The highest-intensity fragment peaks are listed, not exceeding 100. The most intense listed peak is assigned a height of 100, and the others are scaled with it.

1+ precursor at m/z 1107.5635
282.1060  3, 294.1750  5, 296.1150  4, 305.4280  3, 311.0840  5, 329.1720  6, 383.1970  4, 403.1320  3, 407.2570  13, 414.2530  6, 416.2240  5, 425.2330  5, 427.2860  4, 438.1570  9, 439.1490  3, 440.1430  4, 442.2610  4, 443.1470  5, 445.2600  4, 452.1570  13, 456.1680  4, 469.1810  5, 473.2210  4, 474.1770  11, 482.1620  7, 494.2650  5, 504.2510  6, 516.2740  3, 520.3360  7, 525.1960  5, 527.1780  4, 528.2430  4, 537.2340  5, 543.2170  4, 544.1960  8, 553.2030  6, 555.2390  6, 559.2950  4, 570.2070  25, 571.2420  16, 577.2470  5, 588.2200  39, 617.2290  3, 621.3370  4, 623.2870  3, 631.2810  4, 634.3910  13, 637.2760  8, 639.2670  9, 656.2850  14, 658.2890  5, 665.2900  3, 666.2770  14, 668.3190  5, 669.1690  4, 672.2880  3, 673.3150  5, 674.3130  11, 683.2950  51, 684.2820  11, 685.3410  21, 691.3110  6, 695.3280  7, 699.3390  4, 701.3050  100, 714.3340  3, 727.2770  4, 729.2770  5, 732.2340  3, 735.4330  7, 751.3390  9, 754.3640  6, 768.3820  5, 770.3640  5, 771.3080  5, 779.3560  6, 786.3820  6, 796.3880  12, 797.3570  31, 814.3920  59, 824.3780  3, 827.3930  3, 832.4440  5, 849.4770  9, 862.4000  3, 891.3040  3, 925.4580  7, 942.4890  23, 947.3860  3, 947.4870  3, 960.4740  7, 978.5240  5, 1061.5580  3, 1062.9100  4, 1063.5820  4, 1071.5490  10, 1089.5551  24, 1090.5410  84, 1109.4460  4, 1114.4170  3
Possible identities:
1. EENTNILKF	0.99
Formula: C49H78N12O17; Precursor error: -4.1 ppm; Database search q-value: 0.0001; Source protein: Tropomodulin-3 (TMOD3, Q9NYL9); Protein positions: 310-318; Species: Homo sapiens; Order not shown by the fragments: none
What each peak is:
294.1750  y2
407.2570  y3
520.3360  y4
634.3910  y5
735.4330  y6
849.4770  y7
978.5240  y8
474.1770  b4
588.2200  b5
701.3050  b6
814.3920  b7
942.4890  b8
832.4440  y7-NH3
960.4740  y8-H2O
456.1680  b4-H2O
570.2070  b5-H2O
683.2950  b6-H2O
684.2820  b6-NH3
796.3880  b7-H2O
797.3570  b7-NH3
925.4580  b8-NH3
673.3150  a6
786.3820  a7
1089.5551  parent-H2O
1090.5410  parent-NH3
442.2610  int. TNIL

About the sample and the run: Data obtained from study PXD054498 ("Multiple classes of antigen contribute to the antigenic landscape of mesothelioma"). The specimen is from Homo sapiens. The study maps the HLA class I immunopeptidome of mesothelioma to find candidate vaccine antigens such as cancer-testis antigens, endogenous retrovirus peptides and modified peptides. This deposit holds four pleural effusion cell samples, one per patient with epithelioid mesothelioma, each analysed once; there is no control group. No protease step here; the peptides were measured undigested. Mass spectrometer used: Bruker Daltonics timsTOF series.